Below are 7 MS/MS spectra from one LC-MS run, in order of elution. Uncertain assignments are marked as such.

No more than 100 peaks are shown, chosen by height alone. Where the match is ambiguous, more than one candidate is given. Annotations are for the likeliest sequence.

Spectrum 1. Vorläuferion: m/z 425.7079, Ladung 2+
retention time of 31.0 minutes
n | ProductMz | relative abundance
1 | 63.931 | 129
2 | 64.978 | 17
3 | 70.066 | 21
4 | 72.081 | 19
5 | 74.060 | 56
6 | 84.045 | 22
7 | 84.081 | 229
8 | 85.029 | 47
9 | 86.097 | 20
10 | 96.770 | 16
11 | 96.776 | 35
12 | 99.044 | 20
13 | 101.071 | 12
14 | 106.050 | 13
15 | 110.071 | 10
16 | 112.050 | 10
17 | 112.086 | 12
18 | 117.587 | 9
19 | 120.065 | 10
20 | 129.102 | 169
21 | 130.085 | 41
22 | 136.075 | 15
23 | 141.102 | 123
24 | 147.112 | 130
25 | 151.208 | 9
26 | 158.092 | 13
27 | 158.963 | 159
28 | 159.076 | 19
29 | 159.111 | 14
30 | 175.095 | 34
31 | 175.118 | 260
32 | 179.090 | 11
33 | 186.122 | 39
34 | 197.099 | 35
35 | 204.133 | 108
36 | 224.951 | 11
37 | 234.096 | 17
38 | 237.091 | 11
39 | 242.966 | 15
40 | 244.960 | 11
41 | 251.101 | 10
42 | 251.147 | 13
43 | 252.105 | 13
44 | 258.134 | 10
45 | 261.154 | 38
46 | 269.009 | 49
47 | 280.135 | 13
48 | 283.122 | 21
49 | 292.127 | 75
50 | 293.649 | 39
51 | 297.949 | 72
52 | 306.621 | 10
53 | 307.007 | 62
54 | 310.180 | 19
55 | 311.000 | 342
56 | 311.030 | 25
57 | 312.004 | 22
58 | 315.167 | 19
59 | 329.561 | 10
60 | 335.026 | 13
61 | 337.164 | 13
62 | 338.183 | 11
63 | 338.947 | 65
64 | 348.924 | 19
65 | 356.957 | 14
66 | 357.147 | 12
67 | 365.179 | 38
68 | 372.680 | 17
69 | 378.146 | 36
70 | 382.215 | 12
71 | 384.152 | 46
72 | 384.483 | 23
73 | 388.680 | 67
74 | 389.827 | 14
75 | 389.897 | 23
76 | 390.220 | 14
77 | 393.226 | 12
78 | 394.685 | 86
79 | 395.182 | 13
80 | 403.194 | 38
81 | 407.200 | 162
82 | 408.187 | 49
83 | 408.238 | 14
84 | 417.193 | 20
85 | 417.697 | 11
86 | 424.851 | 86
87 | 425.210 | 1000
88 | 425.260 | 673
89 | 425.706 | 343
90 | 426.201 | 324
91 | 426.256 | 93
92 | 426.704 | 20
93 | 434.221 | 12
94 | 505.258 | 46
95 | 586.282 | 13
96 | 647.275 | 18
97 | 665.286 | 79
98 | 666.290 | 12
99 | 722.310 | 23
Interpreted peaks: [(147.11, "y1"), (204.13, "y2"), (434.22, "y4"), (505.26, "y5"), (665.29, "y6"), (417.19, "b3"), (647.28, "b5"), (129.10, "y1-H2O"), (130.09, "y1-NH3"), (186.12, "y2-H2O"), (315.17, "y3-H2O"), (425.71, "precursor^2"), (74.06, "imm(T)"), (84.05, "imm(E-H2O)"), (84.08, "imm(K-NH3)"), (666.29, "y6 M+1")]
Putative peptide: K(cam)C(cam)ATEGK
Confidence: very low
Alternative assignments: (cam)-KC(cam)ATEGK (very low)
Too few site-determining ions to place the modification firmly.

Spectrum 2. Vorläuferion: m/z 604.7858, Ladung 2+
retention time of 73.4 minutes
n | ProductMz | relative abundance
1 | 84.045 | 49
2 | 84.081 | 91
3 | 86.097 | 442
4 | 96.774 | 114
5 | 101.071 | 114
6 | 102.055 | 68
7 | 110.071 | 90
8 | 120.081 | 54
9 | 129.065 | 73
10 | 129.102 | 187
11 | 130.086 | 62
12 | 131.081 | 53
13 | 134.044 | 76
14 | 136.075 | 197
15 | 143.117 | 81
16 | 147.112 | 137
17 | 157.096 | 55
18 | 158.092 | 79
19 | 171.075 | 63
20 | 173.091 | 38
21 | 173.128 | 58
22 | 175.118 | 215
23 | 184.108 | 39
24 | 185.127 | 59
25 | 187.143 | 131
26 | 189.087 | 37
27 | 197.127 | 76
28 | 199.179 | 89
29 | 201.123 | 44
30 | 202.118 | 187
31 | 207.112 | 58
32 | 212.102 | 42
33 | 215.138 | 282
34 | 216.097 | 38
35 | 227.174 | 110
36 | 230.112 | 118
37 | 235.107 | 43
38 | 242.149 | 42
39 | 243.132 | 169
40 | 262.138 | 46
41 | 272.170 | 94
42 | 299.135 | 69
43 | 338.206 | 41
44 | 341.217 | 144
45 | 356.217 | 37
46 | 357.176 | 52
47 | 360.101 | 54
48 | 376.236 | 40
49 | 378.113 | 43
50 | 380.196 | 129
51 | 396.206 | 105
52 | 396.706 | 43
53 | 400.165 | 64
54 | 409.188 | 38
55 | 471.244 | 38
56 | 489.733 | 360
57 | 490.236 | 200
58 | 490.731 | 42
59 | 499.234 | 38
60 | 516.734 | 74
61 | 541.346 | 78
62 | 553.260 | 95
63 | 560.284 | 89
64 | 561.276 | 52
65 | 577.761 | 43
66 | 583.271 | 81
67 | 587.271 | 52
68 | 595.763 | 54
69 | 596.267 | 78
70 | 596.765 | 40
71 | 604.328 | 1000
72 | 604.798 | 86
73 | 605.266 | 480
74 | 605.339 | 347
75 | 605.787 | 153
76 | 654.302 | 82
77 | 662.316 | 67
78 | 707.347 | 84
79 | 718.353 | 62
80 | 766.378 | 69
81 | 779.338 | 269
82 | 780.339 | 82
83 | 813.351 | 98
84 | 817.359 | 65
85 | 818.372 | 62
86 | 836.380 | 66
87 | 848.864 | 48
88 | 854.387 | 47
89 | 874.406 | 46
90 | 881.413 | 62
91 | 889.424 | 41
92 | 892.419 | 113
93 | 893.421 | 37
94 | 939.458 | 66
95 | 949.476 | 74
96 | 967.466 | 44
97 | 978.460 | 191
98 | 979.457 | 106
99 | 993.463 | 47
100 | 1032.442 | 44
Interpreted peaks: [(147.11, "y1"), (262.14, "y2"), (779.34, "y7"), (892.42, "y8"), (993.46, "y9"), (129.07, "b2"), (216.10, "b3"), (129.10, "y1-H2O"), (130.09, "y1-NH3"), (874.41, "y8-H2O"), (299.14, "b4-H2O"), (101.07, "a2"), (596.27, "precursor-NH3^2"), (84.05, "imm(E-H2O)"), (84.08, "imm(K-NH3)"), (86.10, "imm(L/I)"), (102.06, "imm(E)"), (596.77, "precursor-NH3^2 M+1"), (780.34, "y7 M+1"), (893.42, "y8 M+1")]
Putative peptide: GASTLSDSEVDK
Confidence: fairly high
Termini: one end was not made by the enzyme

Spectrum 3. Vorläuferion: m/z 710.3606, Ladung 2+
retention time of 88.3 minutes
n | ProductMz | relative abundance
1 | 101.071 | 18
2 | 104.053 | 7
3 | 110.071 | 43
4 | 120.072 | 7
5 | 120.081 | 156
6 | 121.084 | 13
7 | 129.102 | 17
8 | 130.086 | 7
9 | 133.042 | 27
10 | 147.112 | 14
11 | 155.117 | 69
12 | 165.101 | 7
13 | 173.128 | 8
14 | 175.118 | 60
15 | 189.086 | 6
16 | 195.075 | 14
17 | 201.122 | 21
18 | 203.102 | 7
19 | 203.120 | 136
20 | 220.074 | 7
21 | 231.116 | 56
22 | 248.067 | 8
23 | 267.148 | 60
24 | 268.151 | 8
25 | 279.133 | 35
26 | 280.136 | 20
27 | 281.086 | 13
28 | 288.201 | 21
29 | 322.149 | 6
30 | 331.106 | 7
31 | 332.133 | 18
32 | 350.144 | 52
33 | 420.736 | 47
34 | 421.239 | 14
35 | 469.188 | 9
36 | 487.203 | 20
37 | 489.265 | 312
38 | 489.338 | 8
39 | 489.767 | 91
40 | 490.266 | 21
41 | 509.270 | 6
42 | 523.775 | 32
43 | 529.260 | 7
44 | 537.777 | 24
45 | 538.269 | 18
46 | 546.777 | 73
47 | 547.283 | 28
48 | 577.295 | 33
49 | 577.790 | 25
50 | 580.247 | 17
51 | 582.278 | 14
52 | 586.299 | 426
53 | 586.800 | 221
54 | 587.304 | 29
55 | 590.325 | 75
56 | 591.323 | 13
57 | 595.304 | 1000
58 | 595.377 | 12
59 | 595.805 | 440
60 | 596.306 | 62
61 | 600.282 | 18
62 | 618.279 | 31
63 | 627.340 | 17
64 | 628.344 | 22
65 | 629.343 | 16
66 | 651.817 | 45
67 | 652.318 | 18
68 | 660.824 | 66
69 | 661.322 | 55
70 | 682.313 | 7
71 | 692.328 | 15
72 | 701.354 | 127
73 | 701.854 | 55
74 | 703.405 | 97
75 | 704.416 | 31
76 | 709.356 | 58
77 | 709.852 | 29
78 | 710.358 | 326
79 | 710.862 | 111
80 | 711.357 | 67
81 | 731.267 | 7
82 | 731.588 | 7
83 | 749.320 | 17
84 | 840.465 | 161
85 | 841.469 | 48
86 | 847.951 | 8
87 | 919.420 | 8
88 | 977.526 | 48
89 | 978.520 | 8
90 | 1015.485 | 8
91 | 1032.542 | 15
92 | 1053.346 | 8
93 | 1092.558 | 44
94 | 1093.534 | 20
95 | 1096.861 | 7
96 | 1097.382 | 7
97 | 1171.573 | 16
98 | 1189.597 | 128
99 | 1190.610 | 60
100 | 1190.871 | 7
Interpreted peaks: [(175.12, "y1"), (590.33, "y5"), (703.41, "y6"), (840.47, "y7"), (420.74, "y7^2"), (977.53, "y8"), (489.27, "y8^2"), (1092.56, "y9"), (546.78, "y9^2"), (1189.60, "y10"), (595.30, "y10^2"), (660.82, "y11^2"), (231.12, "b2"), (580.25, "b5"), (537.78, "y9-H2O^2"), (538.27, "y9-NH3^2"), (586.30, "y10-H2O^2"), (651.82, "y11-H2O^2"), (203.12, "a2"), (701.35, "precursor-H2O^2"), (710.36, "precursor^2"), (173.13, "internal LS-CO"), (201.12, "internal LS"), (350.14, "internal PN(deam)H"), (487.20, "internal PN(deam)HH"), (600.28, "internal PN(deam)HHL"), (101.07, "imm(Q)"), (104.05, "imm(M)"), (110.07, "imm(H)"), (421.24, "y7^2 M+1"), (489.77, "y8^2 M+1"), (490.27, "y8^2 M+2"), (547.28, "y9^2 M+1"), (586.80, "y10-H2O^2 M+1"), (587.30, "y10-H2O^2 M+2"), (591.32, "y5 M+1"), (595.81, "y10^2 M+1"), (596.31, "y10^2 M+2"), (652.32, "y11-H2O^2 M+1"), (661.32, "y11^2 M+1"), (701.85, "precursor-H2O^2 M+1"), (710.86, "precursor^2 M+1"), (841.47, "y7 M+1"), (1190.61, "y10 M+1")]
Putative peptide: VMPN(deam)HHLSQTVR
Confidence: high

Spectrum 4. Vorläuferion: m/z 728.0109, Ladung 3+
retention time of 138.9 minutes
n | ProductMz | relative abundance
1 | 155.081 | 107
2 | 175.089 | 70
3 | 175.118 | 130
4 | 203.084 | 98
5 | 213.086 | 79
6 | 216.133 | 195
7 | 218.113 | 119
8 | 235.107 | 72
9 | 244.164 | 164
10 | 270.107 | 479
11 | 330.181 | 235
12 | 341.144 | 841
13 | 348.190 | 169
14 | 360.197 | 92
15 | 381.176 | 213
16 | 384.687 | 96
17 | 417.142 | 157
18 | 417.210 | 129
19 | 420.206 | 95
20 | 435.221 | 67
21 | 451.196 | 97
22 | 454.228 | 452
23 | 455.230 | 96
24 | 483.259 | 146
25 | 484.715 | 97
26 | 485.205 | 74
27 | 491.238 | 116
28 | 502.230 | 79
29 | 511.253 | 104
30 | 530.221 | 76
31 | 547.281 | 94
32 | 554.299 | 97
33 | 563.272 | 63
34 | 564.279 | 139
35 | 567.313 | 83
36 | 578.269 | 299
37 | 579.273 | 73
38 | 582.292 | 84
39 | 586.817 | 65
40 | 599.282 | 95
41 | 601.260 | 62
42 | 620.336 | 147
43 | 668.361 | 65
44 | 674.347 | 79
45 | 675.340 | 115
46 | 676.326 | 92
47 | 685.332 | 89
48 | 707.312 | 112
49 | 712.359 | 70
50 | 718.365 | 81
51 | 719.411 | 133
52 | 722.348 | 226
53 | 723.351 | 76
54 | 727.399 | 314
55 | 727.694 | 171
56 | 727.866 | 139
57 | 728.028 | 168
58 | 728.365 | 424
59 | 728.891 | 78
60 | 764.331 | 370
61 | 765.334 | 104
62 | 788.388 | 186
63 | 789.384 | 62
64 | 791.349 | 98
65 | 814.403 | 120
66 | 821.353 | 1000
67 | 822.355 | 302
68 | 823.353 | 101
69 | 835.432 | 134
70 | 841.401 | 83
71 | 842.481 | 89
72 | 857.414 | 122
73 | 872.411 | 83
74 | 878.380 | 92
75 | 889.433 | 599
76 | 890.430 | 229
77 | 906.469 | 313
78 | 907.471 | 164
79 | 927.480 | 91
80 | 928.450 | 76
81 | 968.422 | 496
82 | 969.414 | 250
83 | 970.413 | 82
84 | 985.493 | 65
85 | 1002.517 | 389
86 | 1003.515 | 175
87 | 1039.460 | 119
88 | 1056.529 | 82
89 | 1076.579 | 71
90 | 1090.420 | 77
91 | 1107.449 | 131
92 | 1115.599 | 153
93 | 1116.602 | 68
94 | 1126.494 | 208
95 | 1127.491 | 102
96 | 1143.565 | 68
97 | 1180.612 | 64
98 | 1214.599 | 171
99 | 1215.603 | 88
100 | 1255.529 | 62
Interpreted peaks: [(175.12, "y1"), (360.20, "y3"), (491.24, "y4"), (578.27, "y5"), (707.31, "y6"), (764.33, "y7"), (821.35, "y8"), (968.42, "y9"), (484.72, "y9^2"), (1039.46, "y10"), (1126.49, "y11"), (1255.53, "y12"), (216.13, "b2"), (814.40, "b8"), (927.48, "b9"), (1056.53, "b10"), (1143.57, "b11"), (1214.60, "b12"), (483.26, "b5-H2O"), (563.27, "b11-H2O^2"), (599.28, "b12-NH3^2"), (579.27, "y5 M+1"), (765.33, "y7 M+1"), (822.36, "y8 M+1"), (823.35, "y8 M+2"), (1127.49, "y11 M+1"), (1215.60, "b12 M+1")]
Putative peptide: SKPSTQANLESAFGGESMANR
Confidence: high
Termini: one end was not made by the enzyme

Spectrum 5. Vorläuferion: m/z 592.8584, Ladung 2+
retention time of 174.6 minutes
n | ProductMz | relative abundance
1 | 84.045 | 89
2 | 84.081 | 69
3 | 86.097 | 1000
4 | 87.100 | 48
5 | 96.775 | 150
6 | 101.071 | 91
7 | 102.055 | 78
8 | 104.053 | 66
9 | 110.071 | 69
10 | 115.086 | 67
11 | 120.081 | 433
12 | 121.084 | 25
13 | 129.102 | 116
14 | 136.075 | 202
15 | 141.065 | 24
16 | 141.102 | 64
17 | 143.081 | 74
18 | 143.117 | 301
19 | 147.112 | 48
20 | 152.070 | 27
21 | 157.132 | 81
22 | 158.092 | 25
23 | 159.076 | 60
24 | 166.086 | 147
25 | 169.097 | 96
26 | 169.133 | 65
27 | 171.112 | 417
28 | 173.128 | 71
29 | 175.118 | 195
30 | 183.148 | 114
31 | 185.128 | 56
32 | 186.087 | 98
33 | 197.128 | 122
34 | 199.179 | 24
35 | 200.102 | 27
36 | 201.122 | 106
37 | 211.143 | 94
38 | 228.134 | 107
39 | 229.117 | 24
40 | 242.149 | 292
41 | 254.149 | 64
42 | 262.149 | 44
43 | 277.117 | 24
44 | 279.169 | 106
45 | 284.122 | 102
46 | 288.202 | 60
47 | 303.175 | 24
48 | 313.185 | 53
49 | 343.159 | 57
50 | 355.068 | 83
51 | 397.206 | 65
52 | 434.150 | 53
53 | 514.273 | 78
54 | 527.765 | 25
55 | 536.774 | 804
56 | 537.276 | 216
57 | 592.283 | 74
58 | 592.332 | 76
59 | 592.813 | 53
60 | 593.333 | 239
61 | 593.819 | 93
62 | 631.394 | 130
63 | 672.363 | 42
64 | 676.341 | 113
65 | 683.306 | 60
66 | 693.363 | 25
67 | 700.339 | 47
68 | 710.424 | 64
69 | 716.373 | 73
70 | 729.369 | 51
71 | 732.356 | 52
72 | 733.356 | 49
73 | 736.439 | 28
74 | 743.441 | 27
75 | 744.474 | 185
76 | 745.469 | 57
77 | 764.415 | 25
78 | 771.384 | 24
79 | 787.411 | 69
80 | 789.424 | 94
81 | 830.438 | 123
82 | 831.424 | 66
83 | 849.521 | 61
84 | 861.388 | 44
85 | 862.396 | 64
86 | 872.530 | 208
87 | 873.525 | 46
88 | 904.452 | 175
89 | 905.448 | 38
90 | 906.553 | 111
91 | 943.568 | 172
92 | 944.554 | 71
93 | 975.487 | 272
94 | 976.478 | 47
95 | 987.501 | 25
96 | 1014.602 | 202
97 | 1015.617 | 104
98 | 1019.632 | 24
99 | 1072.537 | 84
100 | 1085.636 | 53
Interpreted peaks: [(166.09, "y1"), (279.17, "y2"), (631.39, "y5"), (744.47, "y6"), (872.53, "y7"), (943.57, "y8"), (1014.60, "y9"), (1085.64, "y10"), (171.11, "b2"), (242.15, "b3"), (313.19, "b4"), (710.42, "b7"), (906.55, "b9"), (1019.63, "b10"), (143.12, "a2"), (84.05, "imm(Q-NH3)"), (86.10, "imm(L/I)"), (101.07, "imm(Q)"), (120.08, "imm(F)"), (87.10, "imm(L/I) M+1"), (121.08, "imm(F) M+1")]
Putative peptide: VAAAQIRPVLF
Confidence: high
Termini: one end was not made by the enzyme

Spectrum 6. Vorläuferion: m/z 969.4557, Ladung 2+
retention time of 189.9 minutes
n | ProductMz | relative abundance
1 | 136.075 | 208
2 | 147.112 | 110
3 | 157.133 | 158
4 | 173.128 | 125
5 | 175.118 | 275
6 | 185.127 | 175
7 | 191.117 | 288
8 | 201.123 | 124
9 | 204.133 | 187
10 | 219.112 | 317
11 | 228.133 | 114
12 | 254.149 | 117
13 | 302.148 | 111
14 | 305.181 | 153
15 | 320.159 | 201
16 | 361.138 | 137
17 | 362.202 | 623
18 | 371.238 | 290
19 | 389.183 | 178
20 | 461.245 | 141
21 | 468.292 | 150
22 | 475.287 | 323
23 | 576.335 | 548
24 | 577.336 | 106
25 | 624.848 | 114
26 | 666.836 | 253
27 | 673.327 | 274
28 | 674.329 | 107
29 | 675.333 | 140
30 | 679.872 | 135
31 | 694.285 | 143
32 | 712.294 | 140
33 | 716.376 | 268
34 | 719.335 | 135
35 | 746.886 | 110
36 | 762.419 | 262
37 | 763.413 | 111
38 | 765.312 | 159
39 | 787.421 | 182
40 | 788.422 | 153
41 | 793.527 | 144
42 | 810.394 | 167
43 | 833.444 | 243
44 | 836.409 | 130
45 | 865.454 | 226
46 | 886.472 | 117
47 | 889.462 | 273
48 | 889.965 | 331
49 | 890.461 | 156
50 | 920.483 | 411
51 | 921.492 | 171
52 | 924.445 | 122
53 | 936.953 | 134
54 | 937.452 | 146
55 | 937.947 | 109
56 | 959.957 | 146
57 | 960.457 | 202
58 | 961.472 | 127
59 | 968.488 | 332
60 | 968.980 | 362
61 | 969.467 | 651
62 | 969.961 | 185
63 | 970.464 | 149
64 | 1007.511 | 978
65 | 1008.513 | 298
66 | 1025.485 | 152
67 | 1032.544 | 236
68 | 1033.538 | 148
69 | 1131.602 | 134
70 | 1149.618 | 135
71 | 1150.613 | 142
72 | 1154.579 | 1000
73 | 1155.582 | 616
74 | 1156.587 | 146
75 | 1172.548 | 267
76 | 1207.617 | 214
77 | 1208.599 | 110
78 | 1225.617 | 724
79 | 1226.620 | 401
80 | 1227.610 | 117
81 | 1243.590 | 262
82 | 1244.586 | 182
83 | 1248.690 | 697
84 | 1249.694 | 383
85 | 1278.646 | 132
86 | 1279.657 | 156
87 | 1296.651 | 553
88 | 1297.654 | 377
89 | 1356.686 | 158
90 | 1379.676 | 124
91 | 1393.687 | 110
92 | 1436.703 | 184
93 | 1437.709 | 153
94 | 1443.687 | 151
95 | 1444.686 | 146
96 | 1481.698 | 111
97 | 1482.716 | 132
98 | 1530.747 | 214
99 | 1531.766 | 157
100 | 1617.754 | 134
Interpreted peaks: [(147.11, "y1"), (204.13, "y2"), (305.18, "y3"), (362.20, "y4"), (475.29, "y5"), (576.34, "y6"), (833.44, "y8"), (920.48, "y9"), (1007.51, "y10"), (1154.58, "y11"), (1225.62, "y12"), (1296.65, "y13"), (1443.69, "y14"), (1617.75, "y16"), (219.11, "b2"), (320.16, "b3"), (712.29, "b7"), (1208.60, "y12-NH3"), (1278.65, "y13-H2O"), (302.15, "b3-H2O"), (389.18, "b4-H2O"), (694.29, "b7-H2O"), (719.34, "b8-CH4SO"), (191.12, "a2"), (936.95, "precursor-CH4SO^2"), (959.96, "precursor-H2O^2"), (577.34, "y6 M+1"), (921.49, "y9 M+1"), (937.45, "precursor-CH4SO^2 M+1"), (937.95, "precursor-CH4SO^2 M+2"), (960.46, "precursor-H2O^2 M+1"), (1008.51, "y10 M+1"), (1155.58, "y11 M+1"), (1156.59, "y11 M+2"), (1226.62, "y12 M+1"), (1279.66, "y13-H2O M+1"), (1297.65, "y13 M+1"), (1444.69, "y14 M+1")]
Putative peptide: AFTSSM(ox)AAFSSAWTLGTGK isolated at M+1
Confidence: high

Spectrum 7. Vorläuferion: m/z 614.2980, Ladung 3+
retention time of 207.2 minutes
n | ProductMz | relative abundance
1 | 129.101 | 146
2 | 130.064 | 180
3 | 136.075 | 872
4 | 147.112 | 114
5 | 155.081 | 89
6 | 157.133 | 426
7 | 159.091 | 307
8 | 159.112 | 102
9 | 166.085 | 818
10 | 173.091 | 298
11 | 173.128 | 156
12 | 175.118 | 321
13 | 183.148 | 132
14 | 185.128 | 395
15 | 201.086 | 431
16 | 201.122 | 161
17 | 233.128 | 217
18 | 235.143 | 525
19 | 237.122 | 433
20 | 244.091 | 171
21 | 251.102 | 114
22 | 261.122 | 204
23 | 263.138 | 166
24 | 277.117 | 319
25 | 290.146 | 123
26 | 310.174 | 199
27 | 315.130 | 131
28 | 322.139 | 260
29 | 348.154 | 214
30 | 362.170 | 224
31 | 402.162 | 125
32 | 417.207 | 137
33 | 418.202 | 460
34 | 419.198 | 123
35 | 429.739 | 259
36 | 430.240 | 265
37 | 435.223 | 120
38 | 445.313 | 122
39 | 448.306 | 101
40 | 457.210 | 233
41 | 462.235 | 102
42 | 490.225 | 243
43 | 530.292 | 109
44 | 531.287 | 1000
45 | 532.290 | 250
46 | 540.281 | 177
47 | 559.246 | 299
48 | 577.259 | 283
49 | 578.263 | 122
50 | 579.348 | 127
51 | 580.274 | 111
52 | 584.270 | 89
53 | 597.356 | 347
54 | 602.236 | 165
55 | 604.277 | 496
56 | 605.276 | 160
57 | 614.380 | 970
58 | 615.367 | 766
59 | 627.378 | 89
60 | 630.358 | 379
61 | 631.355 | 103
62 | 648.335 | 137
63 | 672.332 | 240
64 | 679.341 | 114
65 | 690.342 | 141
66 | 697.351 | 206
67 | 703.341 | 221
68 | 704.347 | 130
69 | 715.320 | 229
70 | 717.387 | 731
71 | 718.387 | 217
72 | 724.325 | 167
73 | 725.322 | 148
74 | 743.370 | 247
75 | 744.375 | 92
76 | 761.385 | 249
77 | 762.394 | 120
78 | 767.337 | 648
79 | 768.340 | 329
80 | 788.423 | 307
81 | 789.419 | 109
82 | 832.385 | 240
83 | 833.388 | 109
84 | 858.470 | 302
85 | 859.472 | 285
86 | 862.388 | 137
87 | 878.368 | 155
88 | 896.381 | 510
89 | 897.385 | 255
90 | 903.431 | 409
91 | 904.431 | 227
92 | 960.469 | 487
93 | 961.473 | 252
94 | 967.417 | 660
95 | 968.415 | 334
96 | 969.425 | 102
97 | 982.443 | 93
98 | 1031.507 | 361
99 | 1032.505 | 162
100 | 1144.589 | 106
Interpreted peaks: [(147.11, "y1"), (310.17, "y2"), (457.21, "y3"), (604.28, "y4"), (767.34, "y5"), (896.38, "y6"), (967.42, "y7"), (584.27, "y9^2"), (185.13, "b2"), (761.39, "b8"), (129.10, "y1-H2O"), (540.28, "y4-CH4SO"), (703.34, "y5-CH4SO"), (832.39, "y6-CH4SO"), (878.37, "y6-H2O"), (743.37, "b8-H2O"), (157.13, "a2"), (322.14, "internal YTG"), (362.17, "internal PYT"), (490.23, "internal PYTGA"), (577.26, "internal PYTGAS"), (136.08, "imm(Y)"), (578.26, "internal PYTGAS M+1"), (605.28, "y4 M+1"), (704.35, "y5-CH4SO M+1"), (744.38, "b8-H2O M+1"), (762.39, "b8 M+1"), (768.34, "y5 M+1"), (833.39, "y6-CH4SO M+1"), (897.39, "y6 M+1"), (968.42, "y7 M+1"), (969.43, "y7 M+2")]
Putative peptide: LAPYTGASIAEYFM(ox)YK
Confidence: high
Termini: one end was not made by the enzyme

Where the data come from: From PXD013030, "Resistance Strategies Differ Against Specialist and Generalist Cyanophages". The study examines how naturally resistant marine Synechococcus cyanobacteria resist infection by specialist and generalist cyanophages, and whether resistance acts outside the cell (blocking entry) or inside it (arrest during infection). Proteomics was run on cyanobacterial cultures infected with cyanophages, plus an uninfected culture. Recorded for this sample: organism: Synechococcus; treatment: cyanophage infection. Digestion of the proteins employed trypsin. Acquired on Q Exactive with HCD.